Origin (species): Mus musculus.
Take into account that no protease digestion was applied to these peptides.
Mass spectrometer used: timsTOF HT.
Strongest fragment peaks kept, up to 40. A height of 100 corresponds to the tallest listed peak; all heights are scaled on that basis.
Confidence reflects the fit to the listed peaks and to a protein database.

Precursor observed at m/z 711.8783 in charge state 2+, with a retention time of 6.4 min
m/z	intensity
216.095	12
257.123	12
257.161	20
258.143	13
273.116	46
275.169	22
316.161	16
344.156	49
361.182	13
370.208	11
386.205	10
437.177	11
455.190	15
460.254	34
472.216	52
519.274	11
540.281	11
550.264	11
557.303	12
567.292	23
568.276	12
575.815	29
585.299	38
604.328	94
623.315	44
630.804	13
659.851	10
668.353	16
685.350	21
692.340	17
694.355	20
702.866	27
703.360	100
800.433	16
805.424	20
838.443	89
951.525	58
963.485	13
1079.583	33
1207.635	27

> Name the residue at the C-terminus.
Lysine (K)

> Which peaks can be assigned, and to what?
275.17: y2 +QK
460.25: y4 +GQ
623.32: y5 +Y
838.44: y7 +KS
951.53: y8 +L
1079.58: y9 +Q
575.82: y10^2 +A
1207.64: y11 +G
604.33: y11^2
668.35: y12^2 +Q
216.10: b2 +SQ
273.12: b3 +G
344.16: b4 +A
472.22: b5 +Q
585.30: b6 +L
800.43: b8 +KS
963.49: b9 +Y
257.16: y2-H2O
258.14: y2-NH3
386.21: y3-NH3
692.34: y6-H2O
659.85: y12-NH3^2
455.19: b5-NH3
567.29: b6-H2O
568.28: b6-NH3
316.16: a4
557.30: a6
702.87: precursor-H2O^2
703.36: precursor-NH3^2
257.12: internal QQ
370.21: internal GAQL

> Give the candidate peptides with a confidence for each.
SQGAQLKSYGQQK
Certainty: fairly high, 90%
Close rivals: nothing close